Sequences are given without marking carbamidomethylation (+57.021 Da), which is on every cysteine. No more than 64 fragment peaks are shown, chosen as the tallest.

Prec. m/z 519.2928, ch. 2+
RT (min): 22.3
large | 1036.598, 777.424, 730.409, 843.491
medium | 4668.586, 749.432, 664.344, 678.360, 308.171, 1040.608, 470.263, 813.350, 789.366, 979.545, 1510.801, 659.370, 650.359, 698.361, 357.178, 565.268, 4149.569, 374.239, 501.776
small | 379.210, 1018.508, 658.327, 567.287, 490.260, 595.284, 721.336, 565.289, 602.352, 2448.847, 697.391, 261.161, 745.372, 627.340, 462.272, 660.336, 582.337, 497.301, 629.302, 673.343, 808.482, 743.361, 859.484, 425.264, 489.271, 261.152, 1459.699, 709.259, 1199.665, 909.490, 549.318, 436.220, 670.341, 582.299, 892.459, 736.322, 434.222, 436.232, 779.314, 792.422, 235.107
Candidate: GHIAGIDLNK
Certainty: weak
Other possibilities: GHIAGIDINK (weak)
Observed mass: 1036.571 Da
Marked peaks for the first candidate: 261.152 is y2+; 374.239 is y3+; 489.271 is y4+; 602.352 is y5+; 659.370 is y6+; 730.409 is y7+; 843.491 is y8+; 308.171 is b3+; 379.210 is b4+; 436.232 is b5+; 549.318 is b6+; 664.344 is b7+; 777.424 is b8+; 749.432 is a8+; 357.178 is int AGID

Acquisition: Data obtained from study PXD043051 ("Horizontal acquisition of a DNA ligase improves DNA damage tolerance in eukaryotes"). Organism(s): Adineta vaga. Recorded for this sample: material: whole animal soluble protein extract. Proteins were cut into peptides with trypsin. Mass spectrometer used: timsTOF Pro.